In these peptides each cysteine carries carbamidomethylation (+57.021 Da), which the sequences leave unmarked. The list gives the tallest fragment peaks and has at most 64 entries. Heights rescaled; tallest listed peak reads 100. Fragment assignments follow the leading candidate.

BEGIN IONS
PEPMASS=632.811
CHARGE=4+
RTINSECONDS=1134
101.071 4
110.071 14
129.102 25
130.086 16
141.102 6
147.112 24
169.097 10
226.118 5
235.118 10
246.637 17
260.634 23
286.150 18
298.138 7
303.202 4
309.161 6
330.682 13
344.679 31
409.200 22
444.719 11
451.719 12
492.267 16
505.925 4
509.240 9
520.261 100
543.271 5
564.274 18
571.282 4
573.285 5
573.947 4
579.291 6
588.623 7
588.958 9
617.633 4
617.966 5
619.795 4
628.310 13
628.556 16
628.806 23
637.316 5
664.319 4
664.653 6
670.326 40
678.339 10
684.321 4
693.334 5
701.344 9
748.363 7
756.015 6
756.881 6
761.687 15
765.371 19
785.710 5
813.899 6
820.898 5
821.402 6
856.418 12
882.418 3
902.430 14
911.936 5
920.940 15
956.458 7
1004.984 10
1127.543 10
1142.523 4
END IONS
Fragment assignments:
- y1+ +K, 147.112
- y3+ +GV, 303.202
- y7+, 678.339
- y8+ +S, 765.371
- y9+ +H, 902.430
- y9++, 451.719
- y11+ +PQ, 1127.543
- y11++, 564.274
- y12++ +Q, 628.310
- y15++ +EKQ, 820.898
- y16++ +A, 856.418
- y16+++, 571.282
- y17++ +E, 920.940
- y18++ +A, 956.458
- y19++ +P, 1004.984
- y19+++, 670.326
- y21+++ +PH, 748.363
- b2+ +RE, 286.150
- b4+ +PH, 520.261
- b4++, 260.634
- b5++ +P, 309.161
- b6++ +A, 344.679
- b7++ +E, 409.200
- b8++ +A, 444.719
- b9++ +E, 509.240
- b10++ +K, 573.285
- b11++ +Q, 637.316
- b12++ +Q, 701.344
- b14++ +PQ, 813.899
- b15+++ +H, 588.623
- b16+++ +S, 617.633
- b21+++, 761.687
- y1-H2O+, 129.102
- y1-NH3+, 130.086
- y12-NH3++, 619.795
- y17-H2O++, 911.936
- b11-NH3++, 628.806
- a4+, 492.267
- p-NH3++++, 628.556
- PA-CO internal, 141.102
- PA internal, 169.097
- QP internal, 226.118
- PH internal, 235.118
- PAE internal, 298.138
- imm Q, 101.071
- imm H, 110.071
- b15+++ M+1, 588.958
- b16+++ M+1, 617.966
- y15++ M+1, 821.402
Peptide matches:
1) REPHPAEAEKQQPQHSSSSNGVK (prob. 0.99)
Monoisotopic mass: 2527.2164 Da | Intensity explained: 88% | Protein match: Myelin expression factor 2 (MYEF2, Q9P2K5) | Species: Homo sapiens

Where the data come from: Sample organism: Homo sapiens. Protein cleavage by trypsin. Fragmentation technique: HCD.